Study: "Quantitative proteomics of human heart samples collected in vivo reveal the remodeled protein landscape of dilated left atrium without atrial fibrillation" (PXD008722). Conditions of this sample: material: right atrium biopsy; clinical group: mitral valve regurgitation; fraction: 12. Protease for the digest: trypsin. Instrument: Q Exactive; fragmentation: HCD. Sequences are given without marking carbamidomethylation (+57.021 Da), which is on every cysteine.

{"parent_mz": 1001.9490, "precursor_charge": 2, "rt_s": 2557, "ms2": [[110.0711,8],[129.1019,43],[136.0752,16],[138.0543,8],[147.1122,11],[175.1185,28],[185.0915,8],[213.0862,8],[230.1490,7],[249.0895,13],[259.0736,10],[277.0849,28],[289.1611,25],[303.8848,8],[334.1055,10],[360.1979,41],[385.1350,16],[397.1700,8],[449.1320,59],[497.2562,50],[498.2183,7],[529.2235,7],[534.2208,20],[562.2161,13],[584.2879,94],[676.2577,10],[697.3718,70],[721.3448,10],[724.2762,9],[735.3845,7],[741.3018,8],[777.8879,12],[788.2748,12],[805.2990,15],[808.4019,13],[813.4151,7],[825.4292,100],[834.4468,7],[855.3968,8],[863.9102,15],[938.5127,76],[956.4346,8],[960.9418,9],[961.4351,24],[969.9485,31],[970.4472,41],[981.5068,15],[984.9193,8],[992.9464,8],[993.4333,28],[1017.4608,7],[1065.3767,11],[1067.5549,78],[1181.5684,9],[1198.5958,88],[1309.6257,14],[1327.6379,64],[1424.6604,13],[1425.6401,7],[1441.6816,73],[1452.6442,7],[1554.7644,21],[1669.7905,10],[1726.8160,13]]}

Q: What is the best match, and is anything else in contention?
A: M(+15.99)EGDLNEMEIQLSHANR [confident]

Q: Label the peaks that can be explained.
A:
  110.0711 Imm-H
  175.1185 y1
  213.0862 b2-CH4SO
  249.0895 a2
  259.0736 b2-H2O
  277.0849 b2
  289.1611 y2
  334.1055 b3
  360.1979 y3
  385.1350 b4-CH4SO
  449.1320 b4
  497.2562 y4
  498.2183 b5-CH4SO
  534.2208 a5
  562.2161 b5
  584.2879 y5
  676.2577 b6
  697.3718 y6
  721.3448 y12^2
  741.3018 b7-CH4SO
  777.8879 y13^2
  788.2748 b7-NH3
  805.2990 b7
  808.4019 y7-NH3
  825.4292 y7
  855.3968 y15-NH3^2
  863.9102 y15^2
  938.5127 y8
  969.9485 precursor-CH4SO^2
  970.4472 precursor-CH4SO^2 isotope
  992.9464 precursor-H2O^2
  993.4333 precursor-NH3^2
  1065.3767 b9
  1067.5549 y9
  1181.5684 y10-NH3
  1198.5958 y10
  1309.6257 y11-H2O
  1327.6379 y11
  1424.6604 y12-NH3
  1441.6816 y12
  1554.7644 y13
  1669.7905 y14
  1726.8160 y15